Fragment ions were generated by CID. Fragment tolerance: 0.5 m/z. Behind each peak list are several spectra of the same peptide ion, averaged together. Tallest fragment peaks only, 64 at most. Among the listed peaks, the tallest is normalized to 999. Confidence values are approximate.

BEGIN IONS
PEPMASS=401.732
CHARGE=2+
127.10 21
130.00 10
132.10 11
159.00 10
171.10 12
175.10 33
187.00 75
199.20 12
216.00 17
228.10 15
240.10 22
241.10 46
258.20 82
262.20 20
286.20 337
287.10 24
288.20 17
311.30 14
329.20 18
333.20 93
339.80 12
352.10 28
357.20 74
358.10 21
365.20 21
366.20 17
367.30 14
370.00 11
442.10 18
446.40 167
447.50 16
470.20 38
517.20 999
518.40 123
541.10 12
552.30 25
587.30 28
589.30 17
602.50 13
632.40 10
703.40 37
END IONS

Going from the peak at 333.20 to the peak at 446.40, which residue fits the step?
The interval measures 113.20 and matches leucine or isoleucine (L/I), residue mass 113.08.

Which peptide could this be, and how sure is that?
VWALASR (confidence 99%)

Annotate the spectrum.
ion	m/z
y1+	175.10
y2+	262.20
y3+	333.20
y4+	446.40
y5+	517.20
y6+	703.40
b2+	286.20
b3+	357.20
b4+	470.20
a2+	258.20
b3+ iso1	358.10
y4+ iso1	447.50

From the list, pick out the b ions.
b2, b3 and b4.

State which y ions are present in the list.
y1, y2, y3, y4, y5 and y6.

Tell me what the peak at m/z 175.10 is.
The peak at m/z 175.10 belongs to y1+, i.e. the last residue (R), charge 1+.